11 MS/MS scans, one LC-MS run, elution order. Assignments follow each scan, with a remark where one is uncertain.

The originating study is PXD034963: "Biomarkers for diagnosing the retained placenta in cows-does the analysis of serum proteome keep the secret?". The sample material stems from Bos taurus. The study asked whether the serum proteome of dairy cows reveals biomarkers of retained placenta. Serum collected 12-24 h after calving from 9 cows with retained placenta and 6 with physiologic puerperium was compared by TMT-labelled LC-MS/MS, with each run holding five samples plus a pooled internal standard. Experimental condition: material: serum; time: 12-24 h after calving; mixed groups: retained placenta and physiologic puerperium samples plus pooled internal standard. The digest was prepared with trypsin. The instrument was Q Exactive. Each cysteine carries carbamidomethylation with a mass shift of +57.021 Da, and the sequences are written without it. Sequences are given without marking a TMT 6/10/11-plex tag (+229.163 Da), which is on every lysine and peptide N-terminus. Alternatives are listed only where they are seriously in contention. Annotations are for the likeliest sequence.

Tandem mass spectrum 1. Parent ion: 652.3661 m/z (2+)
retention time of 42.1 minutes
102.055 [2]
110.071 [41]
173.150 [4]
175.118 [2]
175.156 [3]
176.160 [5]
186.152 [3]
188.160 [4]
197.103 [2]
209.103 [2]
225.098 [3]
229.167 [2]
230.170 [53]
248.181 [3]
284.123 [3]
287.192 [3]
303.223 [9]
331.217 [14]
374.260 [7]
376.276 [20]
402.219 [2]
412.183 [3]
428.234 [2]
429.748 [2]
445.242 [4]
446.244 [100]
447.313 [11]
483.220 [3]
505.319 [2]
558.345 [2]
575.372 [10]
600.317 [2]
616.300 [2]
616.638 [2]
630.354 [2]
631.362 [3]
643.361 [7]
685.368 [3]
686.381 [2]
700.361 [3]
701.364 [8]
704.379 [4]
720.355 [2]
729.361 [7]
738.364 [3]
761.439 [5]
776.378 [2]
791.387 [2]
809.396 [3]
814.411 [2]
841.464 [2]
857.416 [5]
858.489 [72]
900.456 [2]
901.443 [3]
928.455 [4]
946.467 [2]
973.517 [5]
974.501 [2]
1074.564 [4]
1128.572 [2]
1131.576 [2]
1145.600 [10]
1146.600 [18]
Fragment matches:
| m/z | ion |
|---|---|
| 376.276 | y1 +K |
| 447.313 | y2 +A |
| 575.372 | y3 +Q |
| 761.439 | y5 +GE |
| 858.489 | y6 +P |
| 429.748 | y6(2+) |
| 973.517 | y7 +D |
| 331.217 | b1 +T |
| 446.244 | b2 +D |
| 600.317 | b4 +PG |
| 729.361 | b5 +E |
| 857.416 | b6 +Q |
| 928.455 | b7 +A |
| 558.345 | y3-NH3 |
| 841.464 | y6-NH3 |
| 428.234 | b2-H2O |
| 303.223 | a1 |
| 701.364 | a5 |
| 900.456 | a7 |
| 643.361 | precursor-H2O(2+) |
| 284.123 | internal PGE |
| 412.183 | internal PGEQ |
| 483.220 | internal PGEQA |
| 102.055 | immonium E |
| 230.170 | whole tag |
Suggested sequence: TDPGEQAK
Estimated probability: 0.99
Next best: n/a
From protein: Complement C3 (C3, Q2UVX4) | Residues: 477-484 | Organism: Bos taurus

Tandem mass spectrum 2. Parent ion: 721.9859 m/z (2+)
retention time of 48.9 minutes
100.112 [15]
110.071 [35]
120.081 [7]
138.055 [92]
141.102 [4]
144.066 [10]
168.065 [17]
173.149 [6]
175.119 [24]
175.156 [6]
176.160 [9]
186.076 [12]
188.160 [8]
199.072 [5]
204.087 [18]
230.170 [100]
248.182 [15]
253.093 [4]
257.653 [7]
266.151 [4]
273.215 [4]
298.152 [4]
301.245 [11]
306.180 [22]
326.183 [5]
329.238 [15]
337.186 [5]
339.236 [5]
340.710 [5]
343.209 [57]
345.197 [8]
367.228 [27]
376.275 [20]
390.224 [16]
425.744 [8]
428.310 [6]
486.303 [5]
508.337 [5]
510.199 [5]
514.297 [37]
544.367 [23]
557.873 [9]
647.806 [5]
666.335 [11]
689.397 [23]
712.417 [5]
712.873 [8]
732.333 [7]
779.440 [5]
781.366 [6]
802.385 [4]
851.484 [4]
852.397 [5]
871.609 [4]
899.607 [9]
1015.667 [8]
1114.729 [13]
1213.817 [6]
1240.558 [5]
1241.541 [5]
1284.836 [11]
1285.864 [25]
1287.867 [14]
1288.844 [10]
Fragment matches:
| m/z | ion |
|---|---|
| 376.275 | y1 +K |
| 544.367 | y3 +PA |
| 1015.667 | y6 +GGK |
| 508.337 | y6(2+) |
| 1114.729 | y7 +V |
| 557.873 | y7(2+) |
| 329.238 | b1 +V |
| 428.310 | b2 +V |
| 899.607 | b5 +GGK |
| 301.245 | a1 |
| 871.609 | a5 |
| 230.170 | whole tag |
Suggested sequence: VVGGKPAK
Estimated probability: 0.90
Next best: n/a
From protein: Complement factor I (CFI, A0A3Q1MIF4) | Residues: 376-383 | Organism: Bos taurus

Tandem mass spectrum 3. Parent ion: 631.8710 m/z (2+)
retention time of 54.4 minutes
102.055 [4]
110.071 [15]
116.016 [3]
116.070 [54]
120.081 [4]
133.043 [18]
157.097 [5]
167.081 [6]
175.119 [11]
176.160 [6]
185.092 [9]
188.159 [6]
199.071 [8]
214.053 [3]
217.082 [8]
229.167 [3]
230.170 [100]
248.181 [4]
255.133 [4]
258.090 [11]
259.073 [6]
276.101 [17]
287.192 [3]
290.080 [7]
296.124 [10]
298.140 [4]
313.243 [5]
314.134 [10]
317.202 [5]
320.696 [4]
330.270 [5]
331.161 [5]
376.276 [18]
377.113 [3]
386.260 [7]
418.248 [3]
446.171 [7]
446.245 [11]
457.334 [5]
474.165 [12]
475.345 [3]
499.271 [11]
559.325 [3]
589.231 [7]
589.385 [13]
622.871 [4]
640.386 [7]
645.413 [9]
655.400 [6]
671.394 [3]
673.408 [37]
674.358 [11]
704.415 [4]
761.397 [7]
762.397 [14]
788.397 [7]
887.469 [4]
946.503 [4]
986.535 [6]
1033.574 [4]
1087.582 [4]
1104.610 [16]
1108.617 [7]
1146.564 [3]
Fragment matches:
| m/z | ion |
|---|---|
| 376.276 | y1 +K |
| 475.345 | y2 +V |
| 589.385 | y3 +N |
| 704.415 | y4 +D |
| 317.202 | b1 +S |
| 446.245 | b2 +E |
| 559.325 | b3 +I |
| 674.358 | b4 +D |
| 788.397 | b5 +N |
| 887.469 | b6 +V |
| 457.334 | y2-H2O |
| 418.248 | a2 |
| 622.871 | precursor-H2O(2+) |
| 102.055 | immonium E |
| 230.170 | whole tag |
Suggested sequence: SEIDNVK
Estimated probability: 0.90
Next best: n/a

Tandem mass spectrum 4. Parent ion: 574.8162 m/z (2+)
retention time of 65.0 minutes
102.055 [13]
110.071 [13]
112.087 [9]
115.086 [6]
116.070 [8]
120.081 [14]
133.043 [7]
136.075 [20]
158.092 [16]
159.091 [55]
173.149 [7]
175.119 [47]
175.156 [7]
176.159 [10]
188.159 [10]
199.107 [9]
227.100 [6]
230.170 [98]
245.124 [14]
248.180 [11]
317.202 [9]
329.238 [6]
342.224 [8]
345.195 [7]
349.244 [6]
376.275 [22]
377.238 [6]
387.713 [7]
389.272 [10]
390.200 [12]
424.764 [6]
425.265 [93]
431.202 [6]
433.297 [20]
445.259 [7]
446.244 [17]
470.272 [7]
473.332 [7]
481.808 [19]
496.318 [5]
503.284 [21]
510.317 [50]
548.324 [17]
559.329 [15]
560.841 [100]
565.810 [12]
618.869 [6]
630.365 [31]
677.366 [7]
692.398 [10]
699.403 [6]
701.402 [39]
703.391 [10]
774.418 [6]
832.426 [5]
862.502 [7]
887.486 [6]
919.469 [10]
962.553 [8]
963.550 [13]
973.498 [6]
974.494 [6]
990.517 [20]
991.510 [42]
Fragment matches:
| m/z | ion |
|---|---|
| 175.119 | y1 +R |
| 703.391 | y6 |
| 832.426 | y7 +E |
| 317.202 | b1 +S |
| 446.244 | b2 +E |
| 559.329 | b3 +L |
| 630.365 | b4 +A |
| 701.402 | b5 +A |
| 887.486 | b6 +W |
| 158.092 | y1-NH3 |
| 245.124 | y2-NH3 |
| 431.202 | y3-NH3 |
| 565.810 | precursor-H2O(2+) |
| 102.055 | immonium E |
| 112.087 | immonium R-NH3 |
| 159.091 | immonium W |
| 230.170 | whole tag |
Suggested sequence: SELAAWSR
Estimated probability: 0.99
Next best: n/a
From protein: Alpha-1B-glycoprotein (A1BG, Q2KJF1) | Residues: 288-295 | Organism: Bos taurus

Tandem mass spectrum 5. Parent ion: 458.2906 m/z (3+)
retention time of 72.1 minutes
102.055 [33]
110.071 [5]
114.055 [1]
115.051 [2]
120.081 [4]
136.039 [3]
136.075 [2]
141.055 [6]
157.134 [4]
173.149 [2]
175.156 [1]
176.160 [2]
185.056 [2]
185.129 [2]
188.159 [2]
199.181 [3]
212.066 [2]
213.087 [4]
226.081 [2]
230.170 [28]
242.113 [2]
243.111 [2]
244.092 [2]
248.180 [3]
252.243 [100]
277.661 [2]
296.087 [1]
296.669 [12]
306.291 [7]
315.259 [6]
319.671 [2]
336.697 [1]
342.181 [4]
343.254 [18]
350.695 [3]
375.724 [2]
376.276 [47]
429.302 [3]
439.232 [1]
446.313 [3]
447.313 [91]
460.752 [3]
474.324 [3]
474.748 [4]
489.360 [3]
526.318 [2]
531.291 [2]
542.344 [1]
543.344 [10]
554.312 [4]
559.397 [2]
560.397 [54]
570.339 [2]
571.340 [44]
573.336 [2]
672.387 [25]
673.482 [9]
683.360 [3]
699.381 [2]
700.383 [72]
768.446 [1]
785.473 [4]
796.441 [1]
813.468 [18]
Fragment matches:
| m/z | ion |
|---|---|
| 376.276 | y1 +K |
| 447.313 | y2 +A |
| 560.397 | y3 +L |
| 673.482 | y4 +L |
| 343.254 | b1 +L |
| 571.340 | b3 +NN |
| 700.383 | b4 +E |
| 813.468 | b5 +L |
| 554.312 | b3-NH3 |
| 683.360 | b4-NH3 |
| 796.441 | b5-NH3 |
| 315.259 | a1 |
| 429.302 | a2 |
| 543.344 | a3 |
| 672.387 | a4 |
| 785.473 | a5 |
| 157.134 | internal LA-CO |
| 185.129 | internal LA |
| 226.081 | internal NE-H2O |
| 244.092 | internal NE |
| 102.055 | immonium E |
| 230.170 | whole tag |
Suggested sequence: LNNELLAK
Estimated probability: 0.99
Next best: n/a
From protein: Alpha-1-antiproteinase (SERPINA1, P34955) | Residues: 289-296 | Organism: Bos taurus

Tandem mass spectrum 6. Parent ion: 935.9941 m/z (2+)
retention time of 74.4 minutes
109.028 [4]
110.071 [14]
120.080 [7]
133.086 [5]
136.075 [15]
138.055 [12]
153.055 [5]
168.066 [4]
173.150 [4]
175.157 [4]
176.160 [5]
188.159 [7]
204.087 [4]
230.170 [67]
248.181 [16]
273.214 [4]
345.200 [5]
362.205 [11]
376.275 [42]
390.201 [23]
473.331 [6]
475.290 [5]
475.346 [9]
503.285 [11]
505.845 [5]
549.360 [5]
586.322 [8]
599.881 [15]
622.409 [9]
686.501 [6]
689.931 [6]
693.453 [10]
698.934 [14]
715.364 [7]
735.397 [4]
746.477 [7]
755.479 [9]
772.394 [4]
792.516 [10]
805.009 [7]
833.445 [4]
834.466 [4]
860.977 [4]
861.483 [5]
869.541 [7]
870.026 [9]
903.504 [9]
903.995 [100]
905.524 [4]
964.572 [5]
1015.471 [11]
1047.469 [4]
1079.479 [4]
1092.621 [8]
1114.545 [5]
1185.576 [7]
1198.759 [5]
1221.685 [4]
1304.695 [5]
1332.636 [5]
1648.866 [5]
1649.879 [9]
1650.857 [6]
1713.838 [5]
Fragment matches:
| m/z | ion |
|---|---|
| 376.275 | y1 +K |
| 475.346 | y2 +V |
| 622.409 | y3 +F |
| 693.453 | y4 +A |
| 792.516 | y5 +V |
| 964.572 | y7 +GD |
| 1092.621 | y9 +GA |
| 1221.685 | y10 +E |
| 390.201 | b1 +C |
| 503.285 | b2 +L |
| 1079.479 | b8 |
| 586.322 | b3-CH4SO |
| 715.364 | b4-CH4SO |
| 1015.471 | b8-CH4SO |
| 1114.545 | b9-CH4SO |
| 1185.576 | b10-CH4SO |
| 362.205 | a1 |
| 475.290 | a2 |
| 903.995 | precursor-CH4SO(2+) |
| 120.080 | immonium F |
| 230.170 | whole tag |
Suggested sequence: CLM[Oxidation]EGAGDVAFVK
Estimated probability: 0.99
Next best: n/a
From protein: Serotransferrin (TF, Q29443) | Residues: 217-229 | Organism: Bos taurus

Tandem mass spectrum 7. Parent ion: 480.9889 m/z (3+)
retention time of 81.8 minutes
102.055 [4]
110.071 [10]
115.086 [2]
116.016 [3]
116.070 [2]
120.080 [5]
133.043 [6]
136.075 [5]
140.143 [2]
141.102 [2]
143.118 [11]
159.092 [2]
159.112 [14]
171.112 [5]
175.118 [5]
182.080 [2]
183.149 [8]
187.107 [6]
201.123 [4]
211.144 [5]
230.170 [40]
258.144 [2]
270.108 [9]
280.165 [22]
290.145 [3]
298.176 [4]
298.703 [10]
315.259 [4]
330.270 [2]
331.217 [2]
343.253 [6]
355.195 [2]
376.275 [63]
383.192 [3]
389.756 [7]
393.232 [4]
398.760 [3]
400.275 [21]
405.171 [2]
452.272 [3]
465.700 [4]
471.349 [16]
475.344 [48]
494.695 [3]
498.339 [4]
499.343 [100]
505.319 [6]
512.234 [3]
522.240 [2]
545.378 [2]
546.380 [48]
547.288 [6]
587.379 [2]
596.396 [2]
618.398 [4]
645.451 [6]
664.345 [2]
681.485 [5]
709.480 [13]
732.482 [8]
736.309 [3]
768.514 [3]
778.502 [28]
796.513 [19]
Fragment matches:
| m/z | ion |
|---|---|
| 376.275 | y1 +K |
| 475.344 | y2 +V |
| 546.380 | y3 +A |
| 645.451 | y4 +V |
| 732.482 | y5 +S |
| 343.253 | b1 +I |
| 400.275 | b2 +G |
| 499.343 | b3 +V |
| 596.396 | b4 +P |
| 709.480 | b5 +L |
| 796.513 | b6 +S |
| 778.502 | b6-H2O |
| 315.259 | a1 |
| 471.349 | a3 |
| 681.485 | a5 |
| 768.514 | a6 |
| 143.118 | internal VA-CO |
| 159.112 | internal SV-CO |
| 171.112 | internal VA |
| 183.149 | internal PL-CO |
| 187.107 | internal SV |
| 201.123 | internal LS |
| 211.144 | internal PL |
| 258.144 | internal SVA |
| 280.165 | internal PLS-H2O |
| 298.176 | internal PLS |
| 230.170 | whole tag |
Suggested sequence: IGVPLSVAVK
Estimated probability: 0.99
Next best: n/a

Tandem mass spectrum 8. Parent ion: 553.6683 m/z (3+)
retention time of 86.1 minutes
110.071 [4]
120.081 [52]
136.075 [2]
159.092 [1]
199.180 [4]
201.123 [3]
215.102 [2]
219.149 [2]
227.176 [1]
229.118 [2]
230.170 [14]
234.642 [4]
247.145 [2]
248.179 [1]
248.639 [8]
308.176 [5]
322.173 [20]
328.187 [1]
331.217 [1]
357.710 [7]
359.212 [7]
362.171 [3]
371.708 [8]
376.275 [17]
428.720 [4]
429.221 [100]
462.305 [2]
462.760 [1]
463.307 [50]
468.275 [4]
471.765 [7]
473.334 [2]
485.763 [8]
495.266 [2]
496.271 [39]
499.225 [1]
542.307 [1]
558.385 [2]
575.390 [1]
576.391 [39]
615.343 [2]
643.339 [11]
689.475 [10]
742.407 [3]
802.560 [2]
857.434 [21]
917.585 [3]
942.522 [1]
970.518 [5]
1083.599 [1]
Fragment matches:
| m/z | ion |
|---|---|
| 376.275 | y1 +K |
| 463.307 | y2 +S |
| 576.391 | y3 +L |
| 689.475 | y4 +L |
| 802.560 | y5 +L |
| 917.585 | y6 +D |
| 359.212 | b1 +E |
| 496.271 | b2 +H |
| 248.639 | b2(2+) |
| 643.339 | b3 +F |
| 322.173 | b3(2+) |
| 742.407 | b4 +V |
| 371.708 | b4(2+) |
| 857.434 | b5 +D |
| 429.221 | b5(2+) |
| 970.518 | b6 +L |
| 485.763 | b6(2+) |
| 1083.599 | b7 +L |
| 542.307 | b7(2+) |
| 558.385 | y3-H2O |
| 331.217 | a1 |
| 468.275 | a2 |
| 615.343 | a3 |
| 942.522 | a6 |
| 199.180 | internal LL-CO |
| 201.123 | internal LS |
| 215.102 | internal VD |
| 219.149 | internal FV-CO |
| 227.176 | internal LL |
| 229.118 | internal DL |
| 247.145 | internal FV |
| 328.187 | internal VDL |
| 362.171 | internal FVD |
| 110.071 | immonium H |
| 120.081 | immonium F |
| 230.170 | whole tag |
Suggested sequence: EHFVDLLLSK
Estimated probability: 0.99
Next best: n/a

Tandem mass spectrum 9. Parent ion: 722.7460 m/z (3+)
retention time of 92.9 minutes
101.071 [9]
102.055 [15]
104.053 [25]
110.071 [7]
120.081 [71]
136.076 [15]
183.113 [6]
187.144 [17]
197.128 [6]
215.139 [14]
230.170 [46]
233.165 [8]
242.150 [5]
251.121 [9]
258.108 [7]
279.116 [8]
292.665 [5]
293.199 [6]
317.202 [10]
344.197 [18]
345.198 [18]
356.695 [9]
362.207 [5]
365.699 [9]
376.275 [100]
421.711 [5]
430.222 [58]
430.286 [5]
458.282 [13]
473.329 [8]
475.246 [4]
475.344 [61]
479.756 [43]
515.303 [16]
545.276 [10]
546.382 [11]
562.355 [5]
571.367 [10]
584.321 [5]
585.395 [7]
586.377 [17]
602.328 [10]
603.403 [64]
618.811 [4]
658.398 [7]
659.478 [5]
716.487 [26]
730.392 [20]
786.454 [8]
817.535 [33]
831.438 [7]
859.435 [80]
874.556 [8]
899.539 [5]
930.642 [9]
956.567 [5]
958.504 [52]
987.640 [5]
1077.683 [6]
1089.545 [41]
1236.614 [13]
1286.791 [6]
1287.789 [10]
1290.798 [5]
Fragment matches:
| m/z | ion |
|---|---|
| 376.275 | y1 +K |
| 475.344 | y2 +V |
| 603.403 | y3 +Q |
| 716.487 | y4 +I |
| 817.535 | y5 +T |
| 1077.683 | y7 +FL |
| 317.202 | b1 +S |
| 515.303 | b3 +PT |
| 602.328 | b4 +S |
| 730.392 | b5 +Q |
| 859.435 | b6 +E |
| 958.504 | b7 +V |
| 1089.545 | b8 +M |
| 1236.614 | b9 +F |
| 585.395 | y3-H2O |
| 586.377 | y3-NH3 |
| 584.321 | b4-H2O |
| 831.438 | a6 |
| 187.144 | internal LT-CO |
| 197.128 | internal LT-H2O |
| 215.139 | internal LT |
| 242.150 | internal IQ |
| 251.121 | internal MF-CO |
| 258.108 | internal QE |
| 279.116 | internal MF |
| 344.197 | internal FLT-H2O |
| 362.207 | internal FLT |
| 101.071 | immonium Q |
| 102.055 | immonium E |
| 104.053 | immonium M |
| 120.081 | immonium F |
| 230.170 | whole tag |
Suggested sequence: SPTSQEVMFLTIQVK
Estimated probability: 0.99
Next best: n/a
From protein: Alpha-2-macroglobulin (A2M, Q7SIH1) | Residues: 94-108 | Organism: Bos taurus
Apparently also in the isolation window: DILSQLGIK, 2+, precursor 722.96. Ions: b2 458.282, y3 546.382, b3 571.367, b4 658.398, b5 786.454, y6 874.556, b6 899.539, b7 956.567, y7 987.640

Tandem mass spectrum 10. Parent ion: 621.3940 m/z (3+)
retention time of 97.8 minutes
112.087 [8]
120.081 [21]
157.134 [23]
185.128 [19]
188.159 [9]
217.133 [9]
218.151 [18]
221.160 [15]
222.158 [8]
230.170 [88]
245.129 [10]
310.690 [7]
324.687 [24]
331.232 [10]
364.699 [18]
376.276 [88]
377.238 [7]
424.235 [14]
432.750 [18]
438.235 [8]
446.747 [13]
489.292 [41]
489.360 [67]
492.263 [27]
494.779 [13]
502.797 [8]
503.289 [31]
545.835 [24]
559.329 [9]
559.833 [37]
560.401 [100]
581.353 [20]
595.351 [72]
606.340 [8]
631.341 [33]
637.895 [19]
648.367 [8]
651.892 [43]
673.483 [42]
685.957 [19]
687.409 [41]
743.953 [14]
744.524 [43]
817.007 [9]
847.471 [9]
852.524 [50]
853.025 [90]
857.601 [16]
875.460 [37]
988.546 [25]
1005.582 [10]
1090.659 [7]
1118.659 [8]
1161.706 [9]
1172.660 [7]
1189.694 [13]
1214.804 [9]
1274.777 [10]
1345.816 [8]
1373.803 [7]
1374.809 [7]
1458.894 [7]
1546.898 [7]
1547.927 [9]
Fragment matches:
| m/z | ion |
|---|---|
| 376.276 | y1 +K |
| 560.401 | y3 +LA |
| 673.483 | y4 +L |
| 377.238 | b1 +F |
| 1189.694 | b6 |
| 595.351 | b6(2+) |
| 651.892 | b7(2+) +L |
| 743.953 | b9(2+) +LA |
| 1172.660 | b6-NH3 |
| 1161.706 | a6 |
| 120.081 | immonium F |
| 230.170 | whole tag |
Suggested sequence: FKHGFNLLAK
Estimated probability: 0.65
Next best: FKHGFNLALK (confidence 0.15)

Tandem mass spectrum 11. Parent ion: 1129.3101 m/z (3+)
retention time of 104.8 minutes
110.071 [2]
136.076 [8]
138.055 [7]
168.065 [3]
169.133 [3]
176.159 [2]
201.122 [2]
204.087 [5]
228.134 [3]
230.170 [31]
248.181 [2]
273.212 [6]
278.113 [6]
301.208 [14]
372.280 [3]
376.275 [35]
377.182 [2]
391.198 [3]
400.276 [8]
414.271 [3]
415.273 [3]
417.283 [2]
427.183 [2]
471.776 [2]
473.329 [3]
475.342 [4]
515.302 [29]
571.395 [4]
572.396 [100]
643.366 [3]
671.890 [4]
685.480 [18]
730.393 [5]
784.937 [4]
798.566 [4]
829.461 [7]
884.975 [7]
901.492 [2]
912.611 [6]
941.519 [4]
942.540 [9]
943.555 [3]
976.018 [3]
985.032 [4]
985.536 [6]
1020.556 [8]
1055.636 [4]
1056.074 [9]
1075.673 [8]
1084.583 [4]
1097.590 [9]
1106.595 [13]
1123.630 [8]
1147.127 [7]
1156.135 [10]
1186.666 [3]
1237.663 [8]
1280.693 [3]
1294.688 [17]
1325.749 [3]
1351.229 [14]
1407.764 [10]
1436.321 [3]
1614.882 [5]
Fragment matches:
| m/z | ion |
|---|---|
| 376.275 | y1 +K |
| 475.342 | y2 +V |
| 572.396 | y3 +P |
| 685.480 | y4 +L |
| 798.566 | y5 +L |
| 912.611 | y6 +N |
| 1075.673 | y7 +Y |
| 1436.321 | y24(2+) |
| 301.208 | b1 +A |
| 400.276 | b2 +V |
| 515.302 | b3 +D |
| 643.366 | b4 +Q |
| 730.393 | b5 +S |
| 829.461 | b6 +V |
| 942.540 | b7 +L |
| 1055.636 | b8 +L |
| 1186.666 | b9 +M |
| 671.890 | b10(2+) +R |
| 784.937 | b12(2+) +PE |
| 884.975 | b14(2+) +AE |
| 941.519 | b15(2+) +L |
| 985.032 | b16(2+) +S |
| 1020.556 | b17(2+) +A |
| 1056.074 | b18(2+) +A |
| 1106.595 | b19(2+) +T |
| 1156.135 | b20(2+) +V |
| 1237.663 | b21(2+) +Y |
| 1294.688 | b22(2+) +N |
| 1351.229 | b23(2+) +L |
| 1407.764 | b24(2+) +L |
| 1325.749 | b10-NH3 |
| 1097.590 | b19-H2O(2+) |
| 1147.127 | b20-H2O(2+) |
| 273.212 | a1 |
| 372.280 | a2 |
| 1123.630 | precursor-NH3(3+) |
| 201.122 | internal LS |
| 228.134 | internal NL |
| 278.113 | internal YN |
| 377.182 | internal VYN |
| 391.198 | internal YNL |
| 427.183 | internal PEAE |
| 136.076 | immonium Y |
| 230.170 | whole tag |
| 985.536 | b16(2+) 13C |
Suggested sequence: AVDQSVLLMRPEAELSAATVYNLLPVK
Estimated probability: 0.99
Next best: n/a
From protein: Alpha-2-macroglobulin (A2M, Q7SIH1) | Residues: 599-625 | Organism: Bos taurus